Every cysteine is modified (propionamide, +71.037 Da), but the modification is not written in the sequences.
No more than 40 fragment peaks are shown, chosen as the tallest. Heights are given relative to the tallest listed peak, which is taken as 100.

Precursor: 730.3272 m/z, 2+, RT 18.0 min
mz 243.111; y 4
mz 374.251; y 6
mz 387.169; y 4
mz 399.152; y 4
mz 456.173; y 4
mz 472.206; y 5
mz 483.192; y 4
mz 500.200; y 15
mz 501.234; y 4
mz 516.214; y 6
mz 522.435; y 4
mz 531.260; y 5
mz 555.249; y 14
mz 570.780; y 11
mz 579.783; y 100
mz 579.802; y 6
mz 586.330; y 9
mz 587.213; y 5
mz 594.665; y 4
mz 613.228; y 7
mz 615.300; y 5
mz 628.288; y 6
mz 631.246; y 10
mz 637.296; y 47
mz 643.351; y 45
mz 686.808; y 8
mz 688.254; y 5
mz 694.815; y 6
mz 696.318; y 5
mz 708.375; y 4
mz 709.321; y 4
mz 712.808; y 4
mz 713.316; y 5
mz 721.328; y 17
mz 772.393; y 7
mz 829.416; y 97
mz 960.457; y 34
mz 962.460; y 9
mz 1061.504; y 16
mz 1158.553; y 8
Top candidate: ADDPTMGEGPDKAR, 0.99
Modified residues: none
Calculated monoisotopic mass: 1458.6409 Da
Error: -0.7 ppm
Cleavages seen: 10 of 13
Protein: Syntaxin-binding protein 1 (STXBP1, P61764)
Location: 214-227
Protein's organism: Homo sapiens
Order not shown by the fragments: P10-D11, K12-R14
What each peak is: 374.25: y3, 387.17: internal PTMG, 399.15: b4, 472.21: a5, 500.20: b5, 516.21: internal PTMGE, 531.26: y10++, 570.78: y11-H2O++, 579.78: y11++, 586.33: y5, 613.23: b6-H2O, 628.29: y12-H2O++, 631.25: b6, 637.30: y12++, 643.35: y6, 688.25: b7, 694.82: y13++, 721.33: prec-H2O++, 772.39: y7, 829.42: y8, 960.46: y9, 1061.50: y10, 1158.55: y11

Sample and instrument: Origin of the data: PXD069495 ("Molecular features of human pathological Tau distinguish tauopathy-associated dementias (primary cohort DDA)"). Derived from Homo sapiens. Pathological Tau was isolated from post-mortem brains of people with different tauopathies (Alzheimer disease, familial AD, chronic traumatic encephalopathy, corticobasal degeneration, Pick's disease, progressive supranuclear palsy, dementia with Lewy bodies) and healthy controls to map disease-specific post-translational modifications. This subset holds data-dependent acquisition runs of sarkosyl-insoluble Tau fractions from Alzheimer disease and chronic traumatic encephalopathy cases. Conditions of this sample: material: cerebral cortex; clinical group: Alzheimer disease; extract: sarkosyl-insoluble fraction. Proteolytic enzyme: trypsin. Acquired on timsTOF Pro.